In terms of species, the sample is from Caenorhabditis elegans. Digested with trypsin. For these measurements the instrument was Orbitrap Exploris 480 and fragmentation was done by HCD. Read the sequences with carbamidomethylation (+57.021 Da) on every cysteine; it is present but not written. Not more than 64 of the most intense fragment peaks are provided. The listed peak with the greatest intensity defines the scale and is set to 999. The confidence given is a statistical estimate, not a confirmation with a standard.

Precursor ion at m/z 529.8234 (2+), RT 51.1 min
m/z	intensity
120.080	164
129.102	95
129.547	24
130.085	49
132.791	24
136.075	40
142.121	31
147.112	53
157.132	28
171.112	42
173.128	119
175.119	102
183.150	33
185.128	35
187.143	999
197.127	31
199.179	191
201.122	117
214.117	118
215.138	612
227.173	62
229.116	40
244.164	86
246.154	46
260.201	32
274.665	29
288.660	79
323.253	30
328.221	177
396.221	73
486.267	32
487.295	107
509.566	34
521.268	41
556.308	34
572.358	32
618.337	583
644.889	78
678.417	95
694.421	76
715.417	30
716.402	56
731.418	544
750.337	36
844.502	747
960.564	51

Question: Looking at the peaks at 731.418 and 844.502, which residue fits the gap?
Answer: The gap is 113.084, which matches leucine or isoleucine (L/I), residue mass 113.084.

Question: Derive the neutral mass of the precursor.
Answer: (m/z − 1.00728) × 2 = 1057.632 Da.

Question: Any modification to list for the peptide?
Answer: No.

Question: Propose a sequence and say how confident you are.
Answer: TLLIMQIAR [99%]

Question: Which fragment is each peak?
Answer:
m/z 187.14: a2
m/z 844.50: y7
m/z 215.14: b2
m/z 618.34: y5
m/z 731.42: y6
m/z 199.18: int LL-CO
m/z 328.22: b3
m/z 487.30: y4
m/z 175.12: y1
m/z 227.17: int LL
m/z 246.15: y2
m/z 185.13: int IA
m/z 486.27: int LIMQ
m/z 197.13: b2-H2O
m/z 157.13: int IA-CO

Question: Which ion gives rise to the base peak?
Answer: Peak m/z 187.143 -> a2: the first 2 residues (TL), charge 1+, minus CO.